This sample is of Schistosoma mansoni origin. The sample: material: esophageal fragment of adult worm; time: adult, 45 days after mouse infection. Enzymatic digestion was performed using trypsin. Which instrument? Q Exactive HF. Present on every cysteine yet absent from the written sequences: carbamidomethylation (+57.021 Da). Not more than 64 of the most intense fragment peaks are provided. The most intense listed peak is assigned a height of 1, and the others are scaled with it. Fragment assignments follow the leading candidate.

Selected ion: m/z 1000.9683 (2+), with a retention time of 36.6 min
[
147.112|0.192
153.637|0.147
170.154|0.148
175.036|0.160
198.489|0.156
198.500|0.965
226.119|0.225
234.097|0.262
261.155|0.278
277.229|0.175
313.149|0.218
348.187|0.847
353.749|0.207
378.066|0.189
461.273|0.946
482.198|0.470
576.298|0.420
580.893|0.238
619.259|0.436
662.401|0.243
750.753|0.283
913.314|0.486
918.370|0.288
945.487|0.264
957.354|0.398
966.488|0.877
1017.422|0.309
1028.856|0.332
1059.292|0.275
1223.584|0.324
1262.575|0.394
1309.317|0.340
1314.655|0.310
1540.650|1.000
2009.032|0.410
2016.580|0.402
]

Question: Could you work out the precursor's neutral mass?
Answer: Mass (neutral) 1999.922 Da, computed as (m/z − 1.00728) × 2.

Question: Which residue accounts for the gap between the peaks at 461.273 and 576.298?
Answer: Spacing 115.025 -> aspartate (D), residue mass 115.027.

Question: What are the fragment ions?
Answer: [(147.112, "y1"), (261.155, "y2"), (348.187, "y3"), (461.273, "y4"), (576.298, "y5"), (966.488, "y9"), (482.198, "b5"), (619.259, "b6"), (1262.575, "b13"), (1540.650, "b15"), (918.370, "b9-H2O")]

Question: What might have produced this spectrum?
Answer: GTHGEHTESVGGIYDLSNK
Confidence in the match: near certain, 98%

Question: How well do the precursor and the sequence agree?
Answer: Computed m/z 1000.9691, giving -0.7 ppm error.